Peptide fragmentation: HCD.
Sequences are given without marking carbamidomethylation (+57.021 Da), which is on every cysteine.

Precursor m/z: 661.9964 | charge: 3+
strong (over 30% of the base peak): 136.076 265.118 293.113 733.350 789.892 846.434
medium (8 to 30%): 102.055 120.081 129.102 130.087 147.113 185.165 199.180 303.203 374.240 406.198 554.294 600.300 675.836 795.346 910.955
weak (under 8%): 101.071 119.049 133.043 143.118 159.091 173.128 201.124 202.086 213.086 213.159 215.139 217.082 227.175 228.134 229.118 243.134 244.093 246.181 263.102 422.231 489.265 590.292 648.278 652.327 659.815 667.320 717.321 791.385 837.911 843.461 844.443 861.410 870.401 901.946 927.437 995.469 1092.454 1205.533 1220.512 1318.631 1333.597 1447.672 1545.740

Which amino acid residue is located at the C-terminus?
K = lysine.

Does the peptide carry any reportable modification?
None to report.

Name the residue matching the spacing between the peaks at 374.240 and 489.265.
The spacing comes out at 115.025. That corresponds to aspartate (D), residue mass 115.027.

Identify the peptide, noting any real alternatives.
YELIDQDARDLYDAGVK (confidence 0.99)

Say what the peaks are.
- immonium Y, 136.076
- y(15) 2+, 846.434
- a(2), 265.118
- b(2), 293.113
- y(14) 2+, 789.892
- y(13) 2+, 733.350
- y(1), 147.113
- y(4), 374.240
- y(10) 2+, 554.294
- y(16) 2+, 910.955
- y(12) 2+, 675.836
- y(1)-H2O, 129.102
- y(1)-NH3, 130.087
- b(3), 406.198
- int(LI-CO), 199.180
- immonium E, 102.055
- y(3), 303.203
- int(DQ), 244.093
- int(AGV), 228.134
- y(16)-H2O 2+, 901.946
- int(EL-CO), 215.139
- int(ID-CO), 201.124
- y(2), 246.181
- int(LI), 227.175
- y(12)-NH3 2+, 667.320
- y(6), 652.327
- immonium Q, 101.071
- y(5), 489.265
- int(ID), 229.118
- int(EL), 243.134
- y(13)-H2O, 1447.672

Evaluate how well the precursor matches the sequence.
The calculated m/z equals 661.9935; accordingly, the error equals +4.4 ppm.

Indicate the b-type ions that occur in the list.
b2 and b3.

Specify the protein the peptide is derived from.
Annexin A2 (ANXA2, P07355), residues 188 to 204.

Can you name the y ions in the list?
y1, y2, y3, y4, y5, y6, y10, y12, y13, y14, y15 and y16.